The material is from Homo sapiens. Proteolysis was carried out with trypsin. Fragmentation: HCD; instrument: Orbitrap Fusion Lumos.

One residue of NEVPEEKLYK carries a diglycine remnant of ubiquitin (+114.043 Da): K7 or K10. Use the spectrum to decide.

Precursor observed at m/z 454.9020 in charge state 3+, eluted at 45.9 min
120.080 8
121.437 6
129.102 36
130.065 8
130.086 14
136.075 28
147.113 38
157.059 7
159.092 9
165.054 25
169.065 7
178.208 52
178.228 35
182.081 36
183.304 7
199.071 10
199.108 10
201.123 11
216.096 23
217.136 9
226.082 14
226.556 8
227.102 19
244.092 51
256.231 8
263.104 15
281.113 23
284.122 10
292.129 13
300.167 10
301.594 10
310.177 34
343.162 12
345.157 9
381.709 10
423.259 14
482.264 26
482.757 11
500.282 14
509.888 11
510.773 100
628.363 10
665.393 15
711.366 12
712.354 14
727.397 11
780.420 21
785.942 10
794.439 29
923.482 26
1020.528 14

site: K7 | peptide: NEVPEEK[GG]LYK. y1 at 147.113, y2 at 310.177 and y3 at 423.259 can be matched with the modification on K7, but not with it on K10.

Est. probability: 99%
Matched peaks: 129.102 y1-H2O, 130.086 y1-NH3, 136.075 imm. Y, 147.113 y1, 199.108 int PE-CO, 216.096 a2, 226.082 b2-H2O, 227.102 int PE, 244.092 b2, 310.177 y2, 343.162 b3, 423.259 y3, 510.773 y7(2+), 665.393 y4, 711.366 int PEEK[GG]L, 794.439 y5, 923.482 y6, 1020.528 y7